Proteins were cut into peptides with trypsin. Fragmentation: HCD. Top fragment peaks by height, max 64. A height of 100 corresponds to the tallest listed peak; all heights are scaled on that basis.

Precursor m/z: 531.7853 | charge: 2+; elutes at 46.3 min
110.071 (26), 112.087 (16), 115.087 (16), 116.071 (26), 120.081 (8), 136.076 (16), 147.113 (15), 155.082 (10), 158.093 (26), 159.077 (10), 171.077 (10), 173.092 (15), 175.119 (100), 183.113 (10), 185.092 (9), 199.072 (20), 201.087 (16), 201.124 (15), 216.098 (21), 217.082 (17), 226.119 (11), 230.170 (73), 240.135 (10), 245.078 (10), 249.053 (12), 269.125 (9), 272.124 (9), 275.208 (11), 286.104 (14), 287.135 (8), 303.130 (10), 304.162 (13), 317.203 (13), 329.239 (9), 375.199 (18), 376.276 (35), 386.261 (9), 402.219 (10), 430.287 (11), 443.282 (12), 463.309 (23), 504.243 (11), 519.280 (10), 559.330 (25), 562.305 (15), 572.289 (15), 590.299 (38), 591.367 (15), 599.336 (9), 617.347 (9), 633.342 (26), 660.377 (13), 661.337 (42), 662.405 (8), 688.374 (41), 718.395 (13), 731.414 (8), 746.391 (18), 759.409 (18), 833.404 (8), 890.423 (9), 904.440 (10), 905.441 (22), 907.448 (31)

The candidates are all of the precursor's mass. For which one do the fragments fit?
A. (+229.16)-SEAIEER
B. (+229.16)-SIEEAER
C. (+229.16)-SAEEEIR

Candidate B. Looking at matched b and y ions, we get 4 for A, 9 for B and 2 for C.

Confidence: secure
Assigned peaks: y(1)+ (175.119), cleaved tag (230.170), b(4)+ (688.374), y(1)-NH3+ (158.093), b(3)+ (559.330), b(5)+ (759.409), y(3)+ (375.199), imm(R-NH3) (112.087), y(2)+ (304.162), a(4)+ (660.377), b(1)+ (317.203), y(4)+ (504.243), b(2)+ (430.287), a(5)+ (731.414), y(2)-NH3+ (287.135)